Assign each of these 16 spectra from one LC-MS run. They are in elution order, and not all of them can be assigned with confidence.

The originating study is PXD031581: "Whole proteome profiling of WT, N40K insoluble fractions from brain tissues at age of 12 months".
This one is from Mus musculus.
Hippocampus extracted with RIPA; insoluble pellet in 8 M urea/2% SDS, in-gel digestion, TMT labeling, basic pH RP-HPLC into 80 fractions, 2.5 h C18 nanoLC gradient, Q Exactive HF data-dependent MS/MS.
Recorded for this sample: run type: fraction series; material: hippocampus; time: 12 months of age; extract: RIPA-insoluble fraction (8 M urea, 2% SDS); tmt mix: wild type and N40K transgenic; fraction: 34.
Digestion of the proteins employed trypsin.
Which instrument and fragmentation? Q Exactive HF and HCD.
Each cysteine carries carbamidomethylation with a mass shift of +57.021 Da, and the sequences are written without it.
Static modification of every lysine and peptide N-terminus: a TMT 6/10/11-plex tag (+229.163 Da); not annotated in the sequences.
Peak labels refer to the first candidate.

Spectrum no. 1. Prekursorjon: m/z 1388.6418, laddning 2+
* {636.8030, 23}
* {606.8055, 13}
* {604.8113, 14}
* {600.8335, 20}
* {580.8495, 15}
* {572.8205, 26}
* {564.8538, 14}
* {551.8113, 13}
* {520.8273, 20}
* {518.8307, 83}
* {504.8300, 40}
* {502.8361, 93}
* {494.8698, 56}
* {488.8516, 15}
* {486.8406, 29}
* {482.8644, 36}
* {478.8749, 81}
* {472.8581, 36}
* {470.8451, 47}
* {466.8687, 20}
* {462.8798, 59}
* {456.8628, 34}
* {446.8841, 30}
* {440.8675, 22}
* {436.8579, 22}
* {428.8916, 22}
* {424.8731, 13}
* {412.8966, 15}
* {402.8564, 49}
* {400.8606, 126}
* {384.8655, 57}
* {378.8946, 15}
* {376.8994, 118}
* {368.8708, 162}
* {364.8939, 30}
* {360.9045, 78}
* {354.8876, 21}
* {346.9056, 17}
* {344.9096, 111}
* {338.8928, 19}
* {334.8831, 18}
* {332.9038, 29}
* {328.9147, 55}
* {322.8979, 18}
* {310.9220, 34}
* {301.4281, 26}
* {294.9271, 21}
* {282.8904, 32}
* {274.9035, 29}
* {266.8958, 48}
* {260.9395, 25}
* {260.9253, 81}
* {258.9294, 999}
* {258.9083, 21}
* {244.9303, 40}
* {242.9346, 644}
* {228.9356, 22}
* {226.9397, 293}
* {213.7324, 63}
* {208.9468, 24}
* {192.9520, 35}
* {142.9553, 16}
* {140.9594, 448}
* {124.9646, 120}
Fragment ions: no assignments
Plausible peptides: unassigned

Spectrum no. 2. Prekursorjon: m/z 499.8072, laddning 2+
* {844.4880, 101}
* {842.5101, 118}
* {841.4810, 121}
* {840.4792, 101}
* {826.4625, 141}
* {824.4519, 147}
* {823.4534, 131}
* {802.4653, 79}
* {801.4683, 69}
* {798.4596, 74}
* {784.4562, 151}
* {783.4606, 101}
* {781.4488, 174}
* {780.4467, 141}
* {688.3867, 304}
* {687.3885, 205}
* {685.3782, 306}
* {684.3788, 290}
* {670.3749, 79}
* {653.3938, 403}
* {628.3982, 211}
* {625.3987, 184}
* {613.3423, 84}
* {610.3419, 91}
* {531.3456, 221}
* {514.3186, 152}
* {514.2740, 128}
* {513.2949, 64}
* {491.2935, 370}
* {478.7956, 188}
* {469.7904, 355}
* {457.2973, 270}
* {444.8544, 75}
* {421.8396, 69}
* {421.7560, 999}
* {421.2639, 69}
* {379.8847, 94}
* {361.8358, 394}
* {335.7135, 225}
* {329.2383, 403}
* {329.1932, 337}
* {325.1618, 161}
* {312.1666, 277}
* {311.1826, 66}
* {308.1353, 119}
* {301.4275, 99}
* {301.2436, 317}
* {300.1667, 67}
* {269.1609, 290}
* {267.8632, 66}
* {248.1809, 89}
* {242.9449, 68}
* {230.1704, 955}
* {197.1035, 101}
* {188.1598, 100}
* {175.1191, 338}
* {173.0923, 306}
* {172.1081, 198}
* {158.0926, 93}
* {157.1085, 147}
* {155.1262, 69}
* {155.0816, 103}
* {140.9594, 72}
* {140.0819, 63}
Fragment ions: 157.1085 (y1-H2O), 158.0926 (y1-NH3), 175.1191 (y1), 230.1704 (intact tag), 301.2436 (a1), 311.1826 (y3-H2O), 312.1666 (y3-NH3), 329.1932 (y3), 329.2383 (b1), 335.7135 (b4^2), 457.2973 (b2), 491.2935 (precursor-NH3^2), 514.3186 (b3), 653.3938 (b4-NH3), 670.3749 (y6)
Plausible peptides:
  VQGRPGR	30%

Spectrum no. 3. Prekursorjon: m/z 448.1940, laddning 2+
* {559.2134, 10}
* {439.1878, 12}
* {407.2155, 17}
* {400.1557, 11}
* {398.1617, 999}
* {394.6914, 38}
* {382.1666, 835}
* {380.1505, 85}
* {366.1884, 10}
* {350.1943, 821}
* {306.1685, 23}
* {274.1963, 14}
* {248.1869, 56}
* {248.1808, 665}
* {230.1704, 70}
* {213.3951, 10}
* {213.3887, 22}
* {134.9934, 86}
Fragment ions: no assignments
Plausible peptides: no reliable match

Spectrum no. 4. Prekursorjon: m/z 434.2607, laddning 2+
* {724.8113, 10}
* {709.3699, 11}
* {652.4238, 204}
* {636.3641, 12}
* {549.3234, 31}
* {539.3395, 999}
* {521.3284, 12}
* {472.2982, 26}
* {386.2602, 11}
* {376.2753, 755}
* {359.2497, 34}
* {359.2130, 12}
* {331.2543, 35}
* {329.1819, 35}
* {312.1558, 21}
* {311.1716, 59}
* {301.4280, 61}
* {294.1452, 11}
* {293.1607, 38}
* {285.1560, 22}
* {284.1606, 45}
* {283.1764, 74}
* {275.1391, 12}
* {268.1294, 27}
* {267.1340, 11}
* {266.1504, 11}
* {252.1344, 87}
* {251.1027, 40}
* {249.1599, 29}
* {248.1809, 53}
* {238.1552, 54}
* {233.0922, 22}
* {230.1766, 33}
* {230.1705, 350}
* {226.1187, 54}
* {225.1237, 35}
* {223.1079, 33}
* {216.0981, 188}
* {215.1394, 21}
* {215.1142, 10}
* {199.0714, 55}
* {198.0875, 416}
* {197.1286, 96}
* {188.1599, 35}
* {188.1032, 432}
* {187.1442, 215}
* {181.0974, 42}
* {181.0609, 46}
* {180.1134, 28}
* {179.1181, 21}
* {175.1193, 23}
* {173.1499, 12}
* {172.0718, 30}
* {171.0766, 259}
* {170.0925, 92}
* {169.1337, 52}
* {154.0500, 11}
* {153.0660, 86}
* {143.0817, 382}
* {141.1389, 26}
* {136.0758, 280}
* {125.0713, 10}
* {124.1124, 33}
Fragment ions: no assignments
Plausible peptides: no reliable match

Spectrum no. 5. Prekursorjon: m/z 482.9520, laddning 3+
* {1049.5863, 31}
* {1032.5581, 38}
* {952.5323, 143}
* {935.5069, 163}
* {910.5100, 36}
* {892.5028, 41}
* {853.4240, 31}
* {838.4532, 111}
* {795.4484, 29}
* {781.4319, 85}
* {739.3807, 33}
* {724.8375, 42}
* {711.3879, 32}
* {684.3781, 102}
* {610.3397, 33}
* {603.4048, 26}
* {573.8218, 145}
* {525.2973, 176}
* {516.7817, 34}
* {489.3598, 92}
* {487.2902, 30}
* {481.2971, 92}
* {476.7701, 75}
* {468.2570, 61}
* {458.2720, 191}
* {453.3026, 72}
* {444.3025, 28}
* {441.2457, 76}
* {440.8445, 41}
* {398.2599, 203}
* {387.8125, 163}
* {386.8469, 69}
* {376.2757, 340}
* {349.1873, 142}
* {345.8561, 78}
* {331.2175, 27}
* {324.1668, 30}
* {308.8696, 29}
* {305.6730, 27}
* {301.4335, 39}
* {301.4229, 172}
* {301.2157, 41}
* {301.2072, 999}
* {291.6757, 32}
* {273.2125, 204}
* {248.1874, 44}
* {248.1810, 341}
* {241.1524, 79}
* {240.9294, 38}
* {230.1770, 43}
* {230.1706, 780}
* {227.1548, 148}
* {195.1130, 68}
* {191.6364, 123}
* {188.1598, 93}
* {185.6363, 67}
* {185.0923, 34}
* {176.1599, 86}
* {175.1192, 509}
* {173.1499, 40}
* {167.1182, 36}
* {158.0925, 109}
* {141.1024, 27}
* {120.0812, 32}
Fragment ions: 158.0925 (y1-NH3), 167.1182 (int. PP-CO), 175.1192 (y1), 185.0923 (int. PS), 195.1130 (int. PP), 230.1706 (intact tag), 273.2125 (a1), 301.2072 (b1), 349.1873 (int. PPPG), 398.2599 (b2), 441.2457 (y4-NH3), 458.2720 (y4), 468.2570 (y9-NH3^2), 476.7701 (y9^2), 516.7817 (y10-NH3^2), 525.2973 (y10^2), 573.8218 (y11^2), 684.3781 (y6-NH3), 781.4319 (y7-NH3), 838.4532 (y8-NH3), 935.5069 (y9-NH3), 952.5323 (y9), 1032.5581 (y10-NH3), 1049.5863 (y10)
Plausible peptides:
  APPPGPSRPSVR	85%
Modified residues: only the fixed ones
Error: +2.5 ppm
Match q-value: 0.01

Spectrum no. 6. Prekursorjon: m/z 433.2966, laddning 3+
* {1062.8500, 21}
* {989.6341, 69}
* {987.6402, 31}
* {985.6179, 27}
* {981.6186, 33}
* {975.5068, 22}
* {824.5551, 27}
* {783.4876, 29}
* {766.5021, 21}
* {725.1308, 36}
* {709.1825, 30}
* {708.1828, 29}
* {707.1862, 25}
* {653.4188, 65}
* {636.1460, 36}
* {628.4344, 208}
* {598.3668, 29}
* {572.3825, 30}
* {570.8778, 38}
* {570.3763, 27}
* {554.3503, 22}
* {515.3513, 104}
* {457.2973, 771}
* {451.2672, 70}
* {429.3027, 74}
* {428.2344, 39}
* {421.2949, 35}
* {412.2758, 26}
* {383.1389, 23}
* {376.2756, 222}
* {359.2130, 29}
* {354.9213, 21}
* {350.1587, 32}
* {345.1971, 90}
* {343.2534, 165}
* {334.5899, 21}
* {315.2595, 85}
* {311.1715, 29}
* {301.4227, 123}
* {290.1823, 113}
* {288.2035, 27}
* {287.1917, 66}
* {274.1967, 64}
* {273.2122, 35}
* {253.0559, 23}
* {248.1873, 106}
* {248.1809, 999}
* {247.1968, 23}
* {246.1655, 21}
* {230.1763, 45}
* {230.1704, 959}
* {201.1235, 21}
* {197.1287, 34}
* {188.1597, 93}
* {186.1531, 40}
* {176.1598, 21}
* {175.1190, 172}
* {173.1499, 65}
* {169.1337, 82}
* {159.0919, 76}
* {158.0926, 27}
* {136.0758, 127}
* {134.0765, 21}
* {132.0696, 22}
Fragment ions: 230.1704 (intact tag), 311.1715 (int. NPV), 315.2595 (a1), 343.2534 (b1), 376.2756 (y1), 421.2949 (y5^2), 429.3027 (a2), 457.2973 (b2), 515.3513 (y2-NH3), 554.3503 (b3), 628.4344 (y3-NH3), 653.4188 (b4), 766.5021 (b5), 824.5551 (y5-NH3)
Plausible peptides:
  LNPVLRK	85%
Modified residues: only the fixed ones
Error: +2.5 ppm
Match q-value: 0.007

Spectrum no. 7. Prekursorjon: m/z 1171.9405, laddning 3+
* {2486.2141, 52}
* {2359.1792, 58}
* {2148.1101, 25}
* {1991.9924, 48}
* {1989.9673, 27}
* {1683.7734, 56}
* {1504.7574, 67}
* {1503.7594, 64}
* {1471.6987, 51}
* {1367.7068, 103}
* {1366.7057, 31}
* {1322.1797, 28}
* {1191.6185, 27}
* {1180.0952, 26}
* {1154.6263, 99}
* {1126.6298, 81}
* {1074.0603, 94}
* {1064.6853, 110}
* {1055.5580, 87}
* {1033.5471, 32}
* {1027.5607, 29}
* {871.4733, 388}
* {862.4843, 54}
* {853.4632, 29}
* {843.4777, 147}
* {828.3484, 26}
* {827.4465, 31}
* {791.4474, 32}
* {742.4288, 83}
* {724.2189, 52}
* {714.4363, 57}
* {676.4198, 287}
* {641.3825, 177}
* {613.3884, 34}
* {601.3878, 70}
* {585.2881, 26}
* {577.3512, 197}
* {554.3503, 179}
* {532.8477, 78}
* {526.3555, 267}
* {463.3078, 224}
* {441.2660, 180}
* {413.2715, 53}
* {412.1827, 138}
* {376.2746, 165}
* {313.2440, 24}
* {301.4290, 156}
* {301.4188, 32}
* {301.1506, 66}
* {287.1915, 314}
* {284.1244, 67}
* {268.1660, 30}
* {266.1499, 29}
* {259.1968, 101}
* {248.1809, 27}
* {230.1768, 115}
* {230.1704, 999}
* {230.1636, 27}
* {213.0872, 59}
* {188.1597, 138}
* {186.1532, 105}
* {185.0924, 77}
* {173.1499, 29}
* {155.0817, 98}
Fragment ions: no assignments
Plausible peptides: no peptide assigned

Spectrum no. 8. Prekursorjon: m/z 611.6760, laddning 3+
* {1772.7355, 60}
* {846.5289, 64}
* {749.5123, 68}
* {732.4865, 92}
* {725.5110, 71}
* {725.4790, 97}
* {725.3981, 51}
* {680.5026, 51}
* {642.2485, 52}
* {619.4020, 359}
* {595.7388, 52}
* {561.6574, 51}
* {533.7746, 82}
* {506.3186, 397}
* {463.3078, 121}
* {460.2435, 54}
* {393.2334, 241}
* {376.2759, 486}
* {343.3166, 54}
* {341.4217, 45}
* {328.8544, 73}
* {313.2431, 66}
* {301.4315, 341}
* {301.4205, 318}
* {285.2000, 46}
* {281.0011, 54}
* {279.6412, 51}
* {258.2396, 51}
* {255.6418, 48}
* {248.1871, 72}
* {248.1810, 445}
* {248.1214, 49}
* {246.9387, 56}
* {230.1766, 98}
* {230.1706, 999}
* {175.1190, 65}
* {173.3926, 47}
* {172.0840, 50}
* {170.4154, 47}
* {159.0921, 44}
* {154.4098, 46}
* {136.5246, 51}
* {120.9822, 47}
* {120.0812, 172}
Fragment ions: no assignments
Plausible peptides: none found

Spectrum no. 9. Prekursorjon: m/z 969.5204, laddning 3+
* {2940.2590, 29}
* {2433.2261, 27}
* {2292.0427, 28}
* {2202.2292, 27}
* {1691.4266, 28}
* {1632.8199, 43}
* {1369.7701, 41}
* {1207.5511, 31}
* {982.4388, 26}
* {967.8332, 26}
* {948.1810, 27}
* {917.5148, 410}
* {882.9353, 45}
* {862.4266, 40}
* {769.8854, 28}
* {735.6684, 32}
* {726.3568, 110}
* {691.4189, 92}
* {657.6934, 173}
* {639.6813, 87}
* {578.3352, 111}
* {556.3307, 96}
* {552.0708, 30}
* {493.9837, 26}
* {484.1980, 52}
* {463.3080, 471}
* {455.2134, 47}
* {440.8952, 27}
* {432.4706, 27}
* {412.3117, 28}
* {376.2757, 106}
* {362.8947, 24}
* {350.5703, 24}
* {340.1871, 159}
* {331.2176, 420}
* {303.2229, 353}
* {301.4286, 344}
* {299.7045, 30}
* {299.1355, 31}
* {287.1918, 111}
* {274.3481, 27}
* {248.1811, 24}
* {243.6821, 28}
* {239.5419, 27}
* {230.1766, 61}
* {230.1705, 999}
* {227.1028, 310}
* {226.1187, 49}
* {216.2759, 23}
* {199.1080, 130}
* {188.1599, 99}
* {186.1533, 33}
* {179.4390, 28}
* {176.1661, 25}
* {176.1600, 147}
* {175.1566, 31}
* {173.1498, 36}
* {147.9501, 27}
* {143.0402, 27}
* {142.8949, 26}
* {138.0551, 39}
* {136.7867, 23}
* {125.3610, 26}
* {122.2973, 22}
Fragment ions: 230.1705 (intact tag), 303.2229 (a1), 331.2176 (b1), 340.1871 (int. PEL), 376.2757 (y1), 455.2134 (int. PELD), 463.3080 (y2), 556.3307 (b3), 578.3352 (y3), 691.4189 (y4), 917.5148 (y6), 1369.7701 (y10)
Plausible peptides:
  TPQPCSRPASPEPELLPELDSK	90%
Modified residues: only the fixed ones
Error: +4.6 ppm
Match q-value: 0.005

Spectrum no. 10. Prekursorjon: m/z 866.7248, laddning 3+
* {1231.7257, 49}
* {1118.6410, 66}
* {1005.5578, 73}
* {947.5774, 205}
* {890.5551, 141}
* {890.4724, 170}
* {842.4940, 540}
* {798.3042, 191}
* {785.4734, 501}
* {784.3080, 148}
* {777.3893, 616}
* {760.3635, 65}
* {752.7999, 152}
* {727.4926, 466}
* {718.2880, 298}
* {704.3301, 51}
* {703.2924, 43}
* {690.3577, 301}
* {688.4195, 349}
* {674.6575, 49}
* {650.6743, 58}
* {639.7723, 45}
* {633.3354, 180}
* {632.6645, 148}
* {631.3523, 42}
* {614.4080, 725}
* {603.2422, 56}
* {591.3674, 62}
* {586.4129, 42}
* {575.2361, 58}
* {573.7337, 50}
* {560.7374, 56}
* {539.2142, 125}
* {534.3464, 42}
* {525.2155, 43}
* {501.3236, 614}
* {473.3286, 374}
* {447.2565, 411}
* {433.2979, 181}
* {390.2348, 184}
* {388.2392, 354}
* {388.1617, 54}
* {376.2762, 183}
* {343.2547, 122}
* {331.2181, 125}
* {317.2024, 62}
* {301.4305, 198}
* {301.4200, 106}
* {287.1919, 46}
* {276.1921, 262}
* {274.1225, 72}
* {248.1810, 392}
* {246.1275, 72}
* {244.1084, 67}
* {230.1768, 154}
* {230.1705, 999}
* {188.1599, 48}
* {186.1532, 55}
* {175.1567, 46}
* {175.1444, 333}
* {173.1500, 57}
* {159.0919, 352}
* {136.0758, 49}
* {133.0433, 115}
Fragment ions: no assignments
Plausible peptides: unassigned

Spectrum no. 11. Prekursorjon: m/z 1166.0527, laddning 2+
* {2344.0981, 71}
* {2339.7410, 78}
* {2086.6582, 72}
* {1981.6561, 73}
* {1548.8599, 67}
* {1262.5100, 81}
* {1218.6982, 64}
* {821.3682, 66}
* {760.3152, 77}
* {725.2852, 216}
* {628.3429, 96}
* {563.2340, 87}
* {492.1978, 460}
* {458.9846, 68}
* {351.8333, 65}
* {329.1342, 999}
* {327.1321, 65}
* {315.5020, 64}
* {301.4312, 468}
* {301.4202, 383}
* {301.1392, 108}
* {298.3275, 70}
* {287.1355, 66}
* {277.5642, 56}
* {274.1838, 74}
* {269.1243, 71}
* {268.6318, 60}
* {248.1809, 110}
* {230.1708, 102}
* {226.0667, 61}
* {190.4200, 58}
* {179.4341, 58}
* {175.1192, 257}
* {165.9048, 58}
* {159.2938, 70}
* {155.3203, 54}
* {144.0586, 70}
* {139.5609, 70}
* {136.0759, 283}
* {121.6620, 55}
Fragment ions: no assignments
Plausible peptides: unknown

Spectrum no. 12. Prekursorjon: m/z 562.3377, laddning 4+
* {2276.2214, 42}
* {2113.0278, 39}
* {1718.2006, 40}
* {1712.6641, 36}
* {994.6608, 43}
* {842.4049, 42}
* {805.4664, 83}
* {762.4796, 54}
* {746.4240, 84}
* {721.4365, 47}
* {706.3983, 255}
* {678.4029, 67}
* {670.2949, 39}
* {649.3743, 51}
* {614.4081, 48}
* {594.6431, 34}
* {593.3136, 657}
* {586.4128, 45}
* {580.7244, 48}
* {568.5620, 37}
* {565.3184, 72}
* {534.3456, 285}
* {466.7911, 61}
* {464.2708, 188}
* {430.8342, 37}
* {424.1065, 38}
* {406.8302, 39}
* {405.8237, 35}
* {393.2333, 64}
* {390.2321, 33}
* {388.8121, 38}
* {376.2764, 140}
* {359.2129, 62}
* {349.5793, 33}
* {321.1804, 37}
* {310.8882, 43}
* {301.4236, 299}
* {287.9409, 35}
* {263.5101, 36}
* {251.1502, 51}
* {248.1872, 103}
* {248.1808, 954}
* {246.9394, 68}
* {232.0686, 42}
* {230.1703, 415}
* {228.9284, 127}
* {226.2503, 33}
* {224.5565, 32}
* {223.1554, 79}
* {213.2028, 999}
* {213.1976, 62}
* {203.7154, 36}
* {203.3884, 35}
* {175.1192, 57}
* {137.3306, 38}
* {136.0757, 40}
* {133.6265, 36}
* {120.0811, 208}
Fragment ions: no assignments
Plausible peptides: none found

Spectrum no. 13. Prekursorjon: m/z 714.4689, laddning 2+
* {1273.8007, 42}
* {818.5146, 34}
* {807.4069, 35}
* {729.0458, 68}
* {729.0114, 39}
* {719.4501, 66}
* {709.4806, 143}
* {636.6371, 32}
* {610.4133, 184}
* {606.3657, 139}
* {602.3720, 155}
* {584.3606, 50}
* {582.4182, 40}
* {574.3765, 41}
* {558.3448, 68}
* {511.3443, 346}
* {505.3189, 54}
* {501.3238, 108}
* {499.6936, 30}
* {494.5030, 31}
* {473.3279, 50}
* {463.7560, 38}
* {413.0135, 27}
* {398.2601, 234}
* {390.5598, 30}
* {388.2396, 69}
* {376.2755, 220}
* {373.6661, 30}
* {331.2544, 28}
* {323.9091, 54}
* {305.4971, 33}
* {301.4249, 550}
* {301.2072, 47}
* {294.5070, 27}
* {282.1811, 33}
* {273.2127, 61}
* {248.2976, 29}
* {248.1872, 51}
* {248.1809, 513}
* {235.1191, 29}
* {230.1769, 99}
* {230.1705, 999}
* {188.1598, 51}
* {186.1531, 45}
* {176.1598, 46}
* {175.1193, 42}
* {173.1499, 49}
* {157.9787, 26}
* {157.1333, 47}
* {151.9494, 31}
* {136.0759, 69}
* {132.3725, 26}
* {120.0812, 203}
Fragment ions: no assignments
Plausible peptides: no reliable match

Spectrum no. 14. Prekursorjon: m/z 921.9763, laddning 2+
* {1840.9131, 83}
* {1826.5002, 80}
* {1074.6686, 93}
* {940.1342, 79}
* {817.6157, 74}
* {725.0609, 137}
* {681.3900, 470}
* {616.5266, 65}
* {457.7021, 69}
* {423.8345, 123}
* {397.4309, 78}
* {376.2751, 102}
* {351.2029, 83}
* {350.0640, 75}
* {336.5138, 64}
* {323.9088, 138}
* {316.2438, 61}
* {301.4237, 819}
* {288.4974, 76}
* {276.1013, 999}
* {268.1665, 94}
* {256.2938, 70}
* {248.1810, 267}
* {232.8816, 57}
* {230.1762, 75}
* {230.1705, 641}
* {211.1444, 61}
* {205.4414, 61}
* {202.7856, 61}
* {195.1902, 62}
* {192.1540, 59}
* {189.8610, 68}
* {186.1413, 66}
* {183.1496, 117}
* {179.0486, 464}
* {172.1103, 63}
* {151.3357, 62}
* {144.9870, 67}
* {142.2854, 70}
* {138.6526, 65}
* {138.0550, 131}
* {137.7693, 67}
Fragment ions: no assignments
Plausible peptides: no confident match

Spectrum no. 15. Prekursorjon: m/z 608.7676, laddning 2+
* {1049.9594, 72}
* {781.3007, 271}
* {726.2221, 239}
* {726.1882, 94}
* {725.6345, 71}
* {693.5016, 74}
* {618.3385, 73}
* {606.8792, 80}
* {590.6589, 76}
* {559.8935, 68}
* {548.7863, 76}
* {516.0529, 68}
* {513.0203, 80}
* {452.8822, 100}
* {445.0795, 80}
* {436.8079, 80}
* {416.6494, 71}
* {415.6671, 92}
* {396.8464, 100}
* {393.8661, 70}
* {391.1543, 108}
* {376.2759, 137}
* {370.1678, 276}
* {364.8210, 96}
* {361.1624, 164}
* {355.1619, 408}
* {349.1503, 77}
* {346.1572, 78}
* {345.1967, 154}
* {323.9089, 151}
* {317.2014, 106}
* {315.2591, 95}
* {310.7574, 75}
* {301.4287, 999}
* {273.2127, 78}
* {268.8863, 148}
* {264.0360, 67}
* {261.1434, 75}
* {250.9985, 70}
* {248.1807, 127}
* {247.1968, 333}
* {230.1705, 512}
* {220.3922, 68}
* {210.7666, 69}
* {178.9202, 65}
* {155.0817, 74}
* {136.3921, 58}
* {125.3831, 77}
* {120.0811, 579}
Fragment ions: no assignments
Plausible peptides: unknown

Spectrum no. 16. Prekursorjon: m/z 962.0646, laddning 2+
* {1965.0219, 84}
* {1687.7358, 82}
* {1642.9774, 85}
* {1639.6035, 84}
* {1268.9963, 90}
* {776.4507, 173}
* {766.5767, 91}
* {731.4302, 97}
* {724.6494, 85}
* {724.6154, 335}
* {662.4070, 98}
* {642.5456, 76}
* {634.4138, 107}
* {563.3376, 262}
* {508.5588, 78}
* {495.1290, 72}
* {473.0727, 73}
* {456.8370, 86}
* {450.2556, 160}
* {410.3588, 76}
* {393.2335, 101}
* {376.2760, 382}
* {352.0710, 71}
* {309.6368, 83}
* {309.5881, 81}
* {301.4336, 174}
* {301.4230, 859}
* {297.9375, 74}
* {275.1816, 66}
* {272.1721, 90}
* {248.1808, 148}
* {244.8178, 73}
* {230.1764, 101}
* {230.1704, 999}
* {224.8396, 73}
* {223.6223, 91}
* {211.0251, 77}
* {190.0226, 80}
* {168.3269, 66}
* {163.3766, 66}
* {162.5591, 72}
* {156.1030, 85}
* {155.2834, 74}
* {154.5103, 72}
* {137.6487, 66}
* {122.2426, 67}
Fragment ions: 230.1704 (intact tag), 376.2760 (y1), 393.2335 (b1), 450.2556 (b2), 563.3376 (b3), 634.4138 (a4), 662.4070 (b4), 776.4507 (b5)
Plausible peptides:
  YGLVNISCGQLLK	85%
Modified residues: only the fixed ones
Error: +4.2 ppm
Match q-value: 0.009